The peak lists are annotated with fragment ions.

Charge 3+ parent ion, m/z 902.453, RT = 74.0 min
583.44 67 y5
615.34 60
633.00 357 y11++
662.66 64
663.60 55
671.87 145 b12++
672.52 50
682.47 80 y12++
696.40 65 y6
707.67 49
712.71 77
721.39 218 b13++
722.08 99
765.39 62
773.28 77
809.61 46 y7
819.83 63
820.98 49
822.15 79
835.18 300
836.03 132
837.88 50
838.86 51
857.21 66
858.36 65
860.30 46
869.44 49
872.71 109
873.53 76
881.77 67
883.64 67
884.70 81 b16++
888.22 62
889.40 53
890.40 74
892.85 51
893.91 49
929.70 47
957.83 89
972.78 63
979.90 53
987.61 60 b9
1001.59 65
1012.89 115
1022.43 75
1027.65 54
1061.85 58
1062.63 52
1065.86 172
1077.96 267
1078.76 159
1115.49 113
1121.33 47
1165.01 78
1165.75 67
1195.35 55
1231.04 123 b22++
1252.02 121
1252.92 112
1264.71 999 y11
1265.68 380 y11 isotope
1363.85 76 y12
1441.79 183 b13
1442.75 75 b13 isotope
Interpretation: MDKVADDLVNQLVPDNELLSSYAR
Conf.: 99%
PTMs: none; Theoretical neutral mass: 2704.3378 Da; Bonds covered: 8 of 23; Neutral mass: 2704.337 Da

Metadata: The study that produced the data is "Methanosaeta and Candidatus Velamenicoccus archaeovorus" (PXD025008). Conditions of this sample: run type: fraction series; organism: Methanosaeta and Candidatus Velamenicoccus archaeovorus (enrichment culture); material: cells; medium: methanogenic medium with limonene as carbon source; fraction: gel slice 10. The peptides come from proteins digested with trypsin. Acquired on LTQ Orbitrap Velos with CID. The fragment scans are low resolution (about ±0.5 m/z).